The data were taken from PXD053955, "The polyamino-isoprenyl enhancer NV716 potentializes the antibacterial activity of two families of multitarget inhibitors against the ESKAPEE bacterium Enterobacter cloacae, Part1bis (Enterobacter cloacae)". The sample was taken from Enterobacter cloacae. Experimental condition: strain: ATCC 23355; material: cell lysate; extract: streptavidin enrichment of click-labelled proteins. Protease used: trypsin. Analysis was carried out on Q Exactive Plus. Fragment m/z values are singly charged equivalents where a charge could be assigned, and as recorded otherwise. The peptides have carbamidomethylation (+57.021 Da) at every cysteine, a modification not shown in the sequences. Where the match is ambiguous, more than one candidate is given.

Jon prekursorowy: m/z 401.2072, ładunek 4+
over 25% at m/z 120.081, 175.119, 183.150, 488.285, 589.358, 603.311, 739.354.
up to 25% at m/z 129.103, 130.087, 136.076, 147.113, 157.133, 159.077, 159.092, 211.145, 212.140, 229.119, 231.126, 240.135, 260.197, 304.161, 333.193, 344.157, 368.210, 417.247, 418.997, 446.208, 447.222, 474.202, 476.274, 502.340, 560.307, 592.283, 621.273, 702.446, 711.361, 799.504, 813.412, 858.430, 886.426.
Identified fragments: y1 +R = 175.119 | y2 +E = 304.161 | y3 +I = 417.247 | y4 +A = 488.285 | y5 +D = 603.311 | b6 = 592.283 | b7 +F = 739.354 | b8 +F = 886.426 | a7 = 711.361 | a8 = 858.430 | int(ID) = 229.119 | int(FIDA) = 447.222 | int(PN(deam)GGF) = 474.202 | int(PN(deam)GGFF) = 621.273 | immonium F = 120.081
Possible peptides: {"KHPN(deam)GGFFIDAIER": "90%"}
Mods: deamidation on N4 | Molecular formula: C73H108N20O21 | Calculated monoisotopic mass: 1600.7998 Da | Protein: Cytosine-specific methyltransferase (HWQ14_02120, A0A7H8UAQ8) | Species: Enterobacter cloacae | Neutral mass: 1600.800 Da | Residues the ladder does not order: K1-G6